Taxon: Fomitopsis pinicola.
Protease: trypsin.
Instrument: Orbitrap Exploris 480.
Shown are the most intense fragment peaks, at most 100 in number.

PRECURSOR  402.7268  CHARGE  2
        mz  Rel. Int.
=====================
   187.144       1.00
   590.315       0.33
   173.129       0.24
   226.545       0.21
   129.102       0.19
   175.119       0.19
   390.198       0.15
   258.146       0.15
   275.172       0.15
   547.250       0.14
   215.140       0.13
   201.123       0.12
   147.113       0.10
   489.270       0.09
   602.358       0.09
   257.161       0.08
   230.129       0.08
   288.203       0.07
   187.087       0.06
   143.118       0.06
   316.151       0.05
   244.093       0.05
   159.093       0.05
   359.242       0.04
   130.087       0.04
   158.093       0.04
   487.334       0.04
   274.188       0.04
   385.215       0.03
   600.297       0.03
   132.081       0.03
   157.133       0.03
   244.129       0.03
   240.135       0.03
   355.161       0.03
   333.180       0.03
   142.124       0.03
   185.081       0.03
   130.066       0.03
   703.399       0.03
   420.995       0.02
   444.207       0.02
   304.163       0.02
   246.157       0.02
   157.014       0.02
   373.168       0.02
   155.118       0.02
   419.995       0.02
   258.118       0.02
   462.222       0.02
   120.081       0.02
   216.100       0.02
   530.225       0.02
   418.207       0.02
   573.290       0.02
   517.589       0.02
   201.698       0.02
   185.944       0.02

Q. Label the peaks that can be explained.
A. 129.102 (y1-H2O) | 130.087 (y1-NH3) | 147.113 (y1) | 173.129 (int. TV-CO) | 187.144 (a2) | 201.123 (int. TV) | 215.140 (b2) | 216.100 (int. DQ-CO) | 244.093 (int. DQ) | 257.161 (y2-H2O) | 258.146 (y2-NH3) | 275.172 (y2) | 316.151 (int. TVD) | 390.198 (y3) | 444.207 (int. TVDQ) | 489.270 (y4) | 573.290 (y5-NH3) | 590.315 (y5) | 703.399 (y6)

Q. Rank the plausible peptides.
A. TLTVDQK (prob. 99%)

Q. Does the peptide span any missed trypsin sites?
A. None.

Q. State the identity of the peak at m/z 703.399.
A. m/z 703.399: y6, the last 6 residues (LTVDQK), charge 1+.